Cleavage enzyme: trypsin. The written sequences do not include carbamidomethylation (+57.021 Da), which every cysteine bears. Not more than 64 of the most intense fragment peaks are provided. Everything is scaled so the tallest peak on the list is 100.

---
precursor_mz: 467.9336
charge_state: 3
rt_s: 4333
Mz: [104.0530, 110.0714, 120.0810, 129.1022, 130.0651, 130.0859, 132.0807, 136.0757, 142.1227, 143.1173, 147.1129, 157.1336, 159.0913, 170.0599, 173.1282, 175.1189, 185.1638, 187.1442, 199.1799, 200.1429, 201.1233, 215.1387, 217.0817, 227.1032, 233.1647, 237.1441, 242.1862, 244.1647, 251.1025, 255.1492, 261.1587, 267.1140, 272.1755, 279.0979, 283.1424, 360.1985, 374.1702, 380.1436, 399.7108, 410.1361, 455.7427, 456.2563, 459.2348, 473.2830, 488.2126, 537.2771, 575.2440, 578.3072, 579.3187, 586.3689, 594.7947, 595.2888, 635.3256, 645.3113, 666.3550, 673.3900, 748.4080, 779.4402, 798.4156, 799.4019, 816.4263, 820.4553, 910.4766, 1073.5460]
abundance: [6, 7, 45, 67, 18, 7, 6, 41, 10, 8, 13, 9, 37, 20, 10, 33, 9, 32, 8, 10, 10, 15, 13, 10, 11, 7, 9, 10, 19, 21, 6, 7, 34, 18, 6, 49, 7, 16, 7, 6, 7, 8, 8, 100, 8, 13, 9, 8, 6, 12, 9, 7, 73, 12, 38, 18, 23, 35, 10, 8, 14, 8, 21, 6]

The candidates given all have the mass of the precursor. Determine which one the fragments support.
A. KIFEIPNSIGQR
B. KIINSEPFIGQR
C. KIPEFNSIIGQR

Answer: C, KIPEFNSIIGQR.

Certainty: confident, 99%
Ions assigned: 120.0810 = immonium F; 175.1189 = y1; 237.1441 = y4++; 242.1862 = b2; 360.1985 = y3; 374.1702 = int PEF; 399.7108 = b7-H2O++; 456.2563 = y4-NH3; 473.2830 = y4; 488.2126 = int PEFN; 575.2440 = int PEFNS; 586.3689 = y5; 798.4156 = b7-H2O; 799.4019 = b7-NH3; 816.4263 = b7